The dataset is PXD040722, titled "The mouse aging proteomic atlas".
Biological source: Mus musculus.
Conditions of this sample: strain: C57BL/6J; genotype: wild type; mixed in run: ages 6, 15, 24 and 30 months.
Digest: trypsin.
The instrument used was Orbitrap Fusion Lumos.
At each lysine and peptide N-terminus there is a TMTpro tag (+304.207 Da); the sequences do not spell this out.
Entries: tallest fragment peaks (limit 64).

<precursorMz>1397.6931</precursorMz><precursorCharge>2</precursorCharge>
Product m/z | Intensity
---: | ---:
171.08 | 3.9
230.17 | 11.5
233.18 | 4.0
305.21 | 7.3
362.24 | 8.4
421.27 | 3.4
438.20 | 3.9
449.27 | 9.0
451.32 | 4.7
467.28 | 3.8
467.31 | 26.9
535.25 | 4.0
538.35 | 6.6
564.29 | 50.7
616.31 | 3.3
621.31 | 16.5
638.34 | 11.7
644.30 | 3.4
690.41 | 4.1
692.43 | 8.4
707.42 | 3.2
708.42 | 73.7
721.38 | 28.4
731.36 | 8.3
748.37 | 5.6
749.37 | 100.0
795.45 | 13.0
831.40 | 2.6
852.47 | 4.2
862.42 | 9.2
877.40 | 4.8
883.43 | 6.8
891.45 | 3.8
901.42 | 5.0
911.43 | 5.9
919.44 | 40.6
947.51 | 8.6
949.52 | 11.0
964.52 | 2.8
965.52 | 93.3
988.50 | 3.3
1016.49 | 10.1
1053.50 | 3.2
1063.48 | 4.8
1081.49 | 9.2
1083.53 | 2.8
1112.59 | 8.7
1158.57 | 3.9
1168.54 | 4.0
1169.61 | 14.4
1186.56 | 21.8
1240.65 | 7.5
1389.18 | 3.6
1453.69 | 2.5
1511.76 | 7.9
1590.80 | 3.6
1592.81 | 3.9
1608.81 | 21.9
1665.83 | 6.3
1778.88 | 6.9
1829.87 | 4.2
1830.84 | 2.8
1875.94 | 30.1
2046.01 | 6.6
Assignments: no ion series assigned
Top candidate: unidentified
Precursor neutral mass: 2793.372 Da